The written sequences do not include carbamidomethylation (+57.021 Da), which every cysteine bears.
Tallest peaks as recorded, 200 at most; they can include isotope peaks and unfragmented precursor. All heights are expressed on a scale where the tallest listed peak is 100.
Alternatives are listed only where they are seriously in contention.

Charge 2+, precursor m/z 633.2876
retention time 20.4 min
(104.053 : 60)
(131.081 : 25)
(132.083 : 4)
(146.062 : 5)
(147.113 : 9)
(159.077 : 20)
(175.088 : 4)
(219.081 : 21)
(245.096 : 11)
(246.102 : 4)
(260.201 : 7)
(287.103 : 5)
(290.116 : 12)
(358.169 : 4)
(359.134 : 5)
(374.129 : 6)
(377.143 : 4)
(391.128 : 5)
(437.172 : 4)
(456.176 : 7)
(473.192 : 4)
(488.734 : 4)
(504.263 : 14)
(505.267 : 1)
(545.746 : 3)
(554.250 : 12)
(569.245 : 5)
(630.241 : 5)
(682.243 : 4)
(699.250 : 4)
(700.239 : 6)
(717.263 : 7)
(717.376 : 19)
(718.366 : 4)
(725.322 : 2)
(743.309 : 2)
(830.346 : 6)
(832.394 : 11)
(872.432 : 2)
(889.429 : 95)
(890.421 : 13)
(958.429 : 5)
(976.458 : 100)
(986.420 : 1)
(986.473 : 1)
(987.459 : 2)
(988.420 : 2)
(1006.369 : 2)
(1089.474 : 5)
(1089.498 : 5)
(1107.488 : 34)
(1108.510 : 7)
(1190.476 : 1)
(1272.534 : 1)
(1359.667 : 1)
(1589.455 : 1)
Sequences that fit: {"SAMSGDNVDEIK": 0.99}
Molecular formula: C50H84N14O22S | Explained intensity: 79% | Cleavages seen: 8 of 11 | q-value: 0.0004 | Precursor neutral mass: 1264.561 Da
Annotated peaks: y1 (147.113) | y2 (260.201) | y4 (504.263) | y6 (717.376) | y7 (832.394) | y8 (889.429) | y9 (976.458) | y9 2+ (488.734) | y10 (1107.488) | y10 2+ (554.250) | b2 (159.077) | b3 (290.116) | b4 (377.143) | b10 (1006.369) | y9-H2O (958.429) | y10-H2O (1089.498) | y10-NH3 2+ (545.746) | b4-H2O (359.134) | a2 (131.081) | internal MS (219.081) | internal SGDN (374.129) | internal MSGD (391.128) | imm. M (104.053) | a2 iso1 (132.083) | y4 iso1 (505.267)

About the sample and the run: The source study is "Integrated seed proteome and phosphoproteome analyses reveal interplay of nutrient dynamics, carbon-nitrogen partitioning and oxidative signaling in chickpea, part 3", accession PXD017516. The origin of the sample is Cicer arietinum. For digestion, trypsin was used. Instrument for these spectra: TripleTOF 6600.